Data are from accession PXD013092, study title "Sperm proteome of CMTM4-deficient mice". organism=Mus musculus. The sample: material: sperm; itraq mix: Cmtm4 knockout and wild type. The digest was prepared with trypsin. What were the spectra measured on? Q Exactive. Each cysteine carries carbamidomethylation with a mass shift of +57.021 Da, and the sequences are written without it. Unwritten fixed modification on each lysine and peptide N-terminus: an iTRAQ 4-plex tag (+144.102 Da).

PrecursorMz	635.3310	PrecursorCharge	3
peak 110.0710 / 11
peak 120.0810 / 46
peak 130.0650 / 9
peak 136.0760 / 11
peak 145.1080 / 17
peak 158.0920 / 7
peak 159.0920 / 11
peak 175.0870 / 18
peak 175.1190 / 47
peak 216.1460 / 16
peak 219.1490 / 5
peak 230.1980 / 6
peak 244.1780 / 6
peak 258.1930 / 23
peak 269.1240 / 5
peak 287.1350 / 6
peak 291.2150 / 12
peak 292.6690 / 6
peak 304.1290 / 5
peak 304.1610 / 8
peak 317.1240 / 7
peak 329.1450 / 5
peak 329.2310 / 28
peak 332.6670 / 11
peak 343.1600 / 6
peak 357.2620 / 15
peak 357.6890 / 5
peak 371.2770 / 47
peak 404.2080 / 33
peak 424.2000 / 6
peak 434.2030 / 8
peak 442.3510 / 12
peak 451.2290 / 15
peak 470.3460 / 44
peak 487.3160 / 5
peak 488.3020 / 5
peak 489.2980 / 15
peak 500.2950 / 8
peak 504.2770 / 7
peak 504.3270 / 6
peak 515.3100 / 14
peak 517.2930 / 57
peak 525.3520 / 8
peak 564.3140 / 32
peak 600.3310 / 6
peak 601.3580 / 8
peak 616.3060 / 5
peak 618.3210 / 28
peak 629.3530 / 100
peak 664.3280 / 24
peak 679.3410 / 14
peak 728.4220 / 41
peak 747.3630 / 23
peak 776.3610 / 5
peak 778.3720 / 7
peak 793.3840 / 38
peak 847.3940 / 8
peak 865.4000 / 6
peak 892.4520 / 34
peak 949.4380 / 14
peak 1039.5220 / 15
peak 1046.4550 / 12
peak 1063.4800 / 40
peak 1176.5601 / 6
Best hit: AIWNVINW(ox)ENVTER
Estimated confidence: 90%
Calculated monoisotopic mass: 1902.9710 Da
Precursor mass error: +0.1 ppm
Protein: Superoxide dismutase [Mn], mitochondrial (Sod2, P09671)
Residues: 203-216
Organism: Mus musculus
Measured neutral mass: 1902.971 Da
Order not fixed by the main ion series: V11-T12
Identified fragments:
peak 110.0710 / 11 "none"
peak 120.0810 / 46 "none"
peak 130.0650 / 9 "none"
peak 136.0760 / 11 "none"
peak 145.1080 / 17 "tag ion"
peak 158.0920 / 7 "y1-NH3"
peak 159.0920 / 11 "W immonium"
peak 175.0870 / 18 "none"
peak 175.1190 / 47 "y1"
peak 216.1460 / 16 "b1"
peak 219.1490 / 5 "none"
peak 230.1980 / 6 "none"
peak 244.1780 / 6 "none"
peak 258.1930 / 23 "none"
peak 269.1240 / 5 "none"
peak 287.1350 / 6 "y2-NH3"
peak 291.2150 / 12 "none"
peak 292.6690 / 6 "none"
peak 304.1290 / 5 "none"
peak 304.1610 / 8 "y2"
peak 317.1240 / 7 "none"
peak 329.1450 / 5 "none"
peak 329.2310 / 28 "b2"
peak 332.6670 / 11 "none"
peak 343.1600 / 6 "internal ENV"
peak 357.2620 / 15 "none"
peak 357.6890 / 5 "none"
peak 371.2770 / 47 "none"
peak 404.2080 / 33 "none"
peak 424.2000 / 6 "none"
peak 434.2030 / 8 "none"
peak 442.3510 / 12 "none"
peak 451.2290 / 15 "none"
peak 470.3460 / 44 "none"
peak 487.3160 / 5 "a3"
peak 488.3020 / 5 "none"
peak 489.2980 / 15 "none"
peak 500.2950 / 8 "none"
peak 504.2770 / 7 "y4"
peak 504.3270 / 6 "none"
peak 515.3100 / 14 "b3"
peak 517.2930 / 57 "none"
peak 525.3520 / 8 "none"
peak 564.3140 / 32 "none"
peak 600.3310 / 6 "none"
peak 601.3580 / 8 "a4"
peak 616.3060 / 5 "none"
peak 618.3210 / 28 "y5"
peak 629.3530 / 100 "b4"
peak 664.3280 / 24 "none"
peak 679.3410 / 14 "none"
peak 728.4220 / 41 "b5"
peak 747.3630 / 23 "y6"
peak 776.3610 / 5 "none"
peak 778.3720 / 7 "none"
peak 793.3840 / 38 "none"
peak 847.3940 / 8 "none"
peak 865.4000 / 6 "none"
peak 892.4520 / 34 "none"
peak 949.4380 / 14 "y7"
peak 1039.5220 / 15 "none"
peak 1046.4550 / 12 "y8-NH3"
peak 1063.4800 / 40 "y8"
peak 1176.5601 / 6 "y9"